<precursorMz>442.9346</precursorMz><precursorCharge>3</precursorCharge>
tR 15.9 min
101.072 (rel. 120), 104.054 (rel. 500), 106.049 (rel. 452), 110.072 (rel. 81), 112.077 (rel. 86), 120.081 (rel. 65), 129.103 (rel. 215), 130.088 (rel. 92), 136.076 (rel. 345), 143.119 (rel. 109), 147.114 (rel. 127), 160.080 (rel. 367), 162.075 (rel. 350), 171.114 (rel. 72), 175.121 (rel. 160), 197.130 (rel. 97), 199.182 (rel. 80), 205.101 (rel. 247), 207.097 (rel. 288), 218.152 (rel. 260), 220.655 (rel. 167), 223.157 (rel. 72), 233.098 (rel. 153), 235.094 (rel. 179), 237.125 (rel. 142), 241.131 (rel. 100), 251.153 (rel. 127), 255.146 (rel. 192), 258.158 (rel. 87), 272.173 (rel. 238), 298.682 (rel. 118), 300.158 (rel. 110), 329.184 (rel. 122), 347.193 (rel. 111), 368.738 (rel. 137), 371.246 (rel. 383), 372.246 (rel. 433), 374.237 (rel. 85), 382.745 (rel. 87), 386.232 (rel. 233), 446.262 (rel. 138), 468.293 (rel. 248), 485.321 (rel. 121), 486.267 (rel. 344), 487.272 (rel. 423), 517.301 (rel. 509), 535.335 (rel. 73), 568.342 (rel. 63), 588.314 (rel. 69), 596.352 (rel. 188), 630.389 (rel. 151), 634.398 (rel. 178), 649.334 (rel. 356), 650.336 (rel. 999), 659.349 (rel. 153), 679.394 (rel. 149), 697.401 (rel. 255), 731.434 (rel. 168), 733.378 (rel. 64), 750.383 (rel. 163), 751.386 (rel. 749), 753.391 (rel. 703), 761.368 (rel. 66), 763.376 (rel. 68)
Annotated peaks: 147.114 = y1, 218.152 = y2, 347.193 = y3, 446.262 = y4, 517.301 = y5, 630.389 = y6, 731.434 = y7, 258.158 = b2, 468.293 = b4, 596.352 = b5, 298.682 = b5 2+, 697.401 = b6, 129.103 = y1-H2O, 130.088 = y1-NH3, 329.184 = y3-H2O, 241.131 = b2-NH3, 679.394 = b6-H2O, 300.158 = int. AVE, 101.072 = Q immonium
ID: TRPLQTLAVEAK (0.99)
Modified residues: none; Precursor mass error: +11.5 ppm; Cleavages seen: 9 of 11; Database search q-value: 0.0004; Source protein: PTS sugar transporter subunit IIA (C3Y92_11930, A0A4P6HL75); Residues the ladder does not order: T1-R2, P3-L4

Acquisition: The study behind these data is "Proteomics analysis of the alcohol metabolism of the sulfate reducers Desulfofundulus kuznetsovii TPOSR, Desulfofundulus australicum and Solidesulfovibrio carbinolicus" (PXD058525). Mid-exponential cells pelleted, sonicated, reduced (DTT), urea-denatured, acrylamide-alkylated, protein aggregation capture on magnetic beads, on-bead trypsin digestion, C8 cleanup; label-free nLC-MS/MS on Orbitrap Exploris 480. Recorded for this sample: material: cells; genotype: wild type; treatment: electron donor: ethanol; dose: 20 mM; medium: sulfate basal medium with cobalt and vitamin B12; time: mid-exponential phase. Proteolysis: trypsin. Acquisition: HCD on Orbitrap Exploris 480.